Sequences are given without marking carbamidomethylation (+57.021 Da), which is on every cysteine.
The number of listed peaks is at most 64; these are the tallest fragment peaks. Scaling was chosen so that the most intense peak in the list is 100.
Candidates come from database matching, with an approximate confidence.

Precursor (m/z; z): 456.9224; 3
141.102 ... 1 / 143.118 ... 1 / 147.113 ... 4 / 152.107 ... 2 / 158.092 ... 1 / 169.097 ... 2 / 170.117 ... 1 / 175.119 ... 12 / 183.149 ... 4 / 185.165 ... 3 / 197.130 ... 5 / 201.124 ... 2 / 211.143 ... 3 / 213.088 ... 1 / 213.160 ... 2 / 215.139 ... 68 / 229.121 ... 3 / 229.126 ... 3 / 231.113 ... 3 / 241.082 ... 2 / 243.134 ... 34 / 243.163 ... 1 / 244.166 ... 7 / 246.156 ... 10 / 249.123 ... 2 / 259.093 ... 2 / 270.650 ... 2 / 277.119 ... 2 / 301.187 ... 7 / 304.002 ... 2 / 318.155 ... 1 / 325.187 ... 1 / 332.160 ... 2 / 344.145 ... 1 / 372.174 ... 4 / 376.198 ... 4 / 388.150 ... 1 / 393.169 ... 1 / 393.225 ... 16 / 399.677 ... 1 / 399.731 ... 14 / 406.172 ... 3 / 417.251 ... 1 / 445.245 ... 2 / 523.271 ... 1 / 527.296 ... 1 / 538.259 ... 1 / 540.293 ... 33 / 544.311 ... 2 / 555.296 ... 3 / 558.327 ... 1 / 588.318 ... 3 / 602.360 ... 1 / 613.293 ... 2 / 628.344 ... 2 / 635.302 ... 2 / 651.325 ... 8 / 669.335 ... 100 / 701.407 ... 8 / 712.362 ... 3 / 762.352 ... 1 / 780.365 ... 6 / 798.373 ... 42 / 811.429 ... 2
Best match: IPAYLVVEEHAK
Posterior probability: 90%
Other contenders: -
Elemental formula: C64H101N15O18 | Monoisotopic mass: 1367.7449 Da | Intensity explained: 5% | Backbone bonds with an ion: 6 of 11 | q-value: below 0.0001 | Protein: Valine--tRNA ligase, mitochondrial (VARS2, F1N6L1) | Species: Bos taurus | Measured neutral mass: 1367.745 Da | Stretches of unproven order: I1-P2, A3-Y4, E8-A11
Peak annotations: 183.149 = a2, 147.113 = y1, 211.143 = b2, 712.362 = y6, 201.124 = y2-NH3, 613.293 = y5, 445.245 = b4, 811.429 = y7, 417.251 = a4, 558.327 = b5
Likely also present: LEEFFAR/2 at m/z 456.23, with 175.119 = y1, 243.134 = b2, 246.156 = y2, 372.174 = b3, 393.225 = y3, 540.293 = y4, 669.335 = y5, 798.373 = y6

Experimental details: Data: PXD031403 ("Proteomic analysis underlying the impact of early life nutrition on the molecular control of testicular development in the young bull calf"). Taxon: Bos taurus. Recorded for this sample: material: testes parenchyma. Digestion of the proteins employed trypsin. Acquisition details: instrument Q Exactive, fragmentation HCD.